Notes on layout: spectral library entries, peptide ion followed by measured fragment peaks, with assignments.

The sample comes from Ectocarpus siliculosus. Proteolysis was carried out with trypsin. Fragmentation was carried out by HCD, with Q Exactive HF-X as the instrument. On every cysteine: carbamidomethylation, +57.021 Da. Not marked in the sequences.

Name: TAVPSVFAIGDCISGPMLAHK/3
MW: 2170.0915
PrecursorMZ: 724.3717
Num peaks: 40
157.097 6 internal-PS-CO
167.082 11 internal-PS-H2O
173.092 100 b(2)
173.128 6
175.119 6
185.092 15 internal-PS
227.139 12
266.149 22 internal-VPS-H2O
272.161 14 b(3)
284.163 24 internal-VPS
318.181 5 internal-VFA
333.087 7 internal-GDC
348.697 5 y(6)^2
355.205 11 y(3)
403.236 8
420.724 5 y(8)^2
431.227 11 internal-PSVF
468.294 5 y(4)
474.273 8
484.256 16
502.265 29 internal-PSVFA
587.356 5
597.343 5
615.353 15 internal-PSVFAI
696.386 13 y(6)
735.372 6 y(14)^2
753.407 23 y(7)
787.404 8
808.900 10 y(15)^2
840.439 54 y(8)
947.434 7
950.479 23 y(18)^2
953.524 10 y(9)
1113.557 11 y(10)
1228.581 8 y(11)
1285.604 48 y(12)
1398.687 17 y(13)
1469.725 12 y(14)
1616.783 7 y(15)
1617.793 8 y(15) iso1
How sure: high

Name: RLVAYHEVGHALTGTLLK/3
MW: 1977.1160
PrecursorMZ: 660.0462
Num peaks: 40
136.076 20 imm Y
147.113 31 y(1)
175.119 100
185.165 14
201.124 13
213.160 22
215.139 21
240.134 14
243.134 30
258.145 13
260.197 20 y(2)
287.135 21
288.203 26
330.166 25
370.713 23 b(6)^2
400.219 32
413.202 12
417.246 14
429.235 31
431.215 18
435.235 43 b(7)^2
443.249 16
514.326 14 y(5)-NH3
530.327 25
542.320 18
567.813 17
581.809 19 b(10)^2
603.361 23 b(5)
617.331 26 b(11)^2
625.354 13
641.362 91
673.870 15 b(12)^2
685.325 16
794.423 38 b(15)-H2O^2
798.406 18
803.430 16 b(15)^2
816.519 15 y(8)
849.443 20
948.509 18
1183.607 13
How sure: high

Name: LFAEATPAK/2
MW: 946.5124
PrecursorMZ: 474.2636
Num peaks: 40
70.066 10 imm P
72.081 14
84.045 5 imm E-H2O
84.081 7 imm K-NH3
86.097 100 imm L/I
102.055 10 imm E
120.081 50 imm F
129.102 19 y(1)-H2O
130.087 6 y(1)-NH3
136.076 10
147.113 23 y(1)
171.113 4
175.119 18
177.102 5
187.144 6
191.118 4
197.129 8
201.087 5 internal-AE
215.139 40
223.108 11
233.165 43 a(2)
243.134 22
260.197 21
261.160 12 b(2)
310.213 7
315.203 29 y(3)
347.204 4
361.245 6
418.214 4
423.726 4
456.319 11
476.247 10
487.287 5 y(5)
518.256 6
591.272 10
616.332 7 y(6)
687.367 26 y(7)
704.356 25
833.397 7
834.418 6
How sure: high

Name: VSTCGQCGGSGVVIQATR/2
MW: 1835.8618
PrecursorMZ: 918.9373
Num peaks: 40
133.043 11 imm C(cam)
173.129 8
175.119 19 y(1)
262.085 17 internal-TC
270.144 14 b(3)-H2O
276.166 25 y(2)
305.182 8
346.118 26 internal-CGQ
347.204 47 y(3)
447.163 10 internal-TCGQ
475.262 77 y(4)
522.235 9
534.196 9
588.345 62 y(5)
633.265 11 b(6)
637.318 21
687.417 53 y(6)
766.857 7 y(15)-NH3^2
775.377 13
775.865 7
786.487 11 y(7)
825.889 8 y(16)^2
843.505 38 y(8)
886.928 9
909.930 7 precursor-H2O^2
930.535 27 y(9)
987.558 33 y(10)
1005.472 7
1044.579 99 y(11)
1118.554 9
1150.463 8 b(12)
1188.593 9
1189.595 13
1204.609 100 y(12)
1316.650 8
1317.649 11
1332.667 16 y(13)
1372.655 7 y(14)-NH3
1389.691 49 y(14)
1549.721 9 y(15)
How sure: high

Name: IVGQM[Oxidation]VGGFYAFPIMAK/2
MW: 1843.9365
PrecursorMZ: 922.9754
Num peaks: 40
129.102 29 y(1)-H2O
130.086 11 y(1)-NH3
136.076 33 imm Y
147.113 22 y(1)
159.092 11
169.134 17
171.113 12
175.119 23
181.097 11
183.150 14 internal-PI-CO
185.165 37 a(2)
186.087 21 internal-GQ
199.108 12
211.144 12 internal-PI
213.160 30 b(2)
218.150 16 y(2)
219.115 12 internal-AF
233.132 47
261.127 16
274.188 27
285.158 11 internal-VGQ
316.097 13
333.122 24 internal-GQM[Oxidation]
349.191 26 y(3)
398.244 11 b(4)
432.189 18 internal-VGQM[Oxidation]
498.258 12
545.274 13 b(5)
559.328 100 y(5)
706.404 21 y(6)
777.436 15 y(7)
811.923 14
812.428 16
853.455 11
907.427 11
940.502 18 y(8)
1144.592 16 y(10)
1201.609 63 y(11)
1300.678 27 y(12)
1622.845 20
How sure: high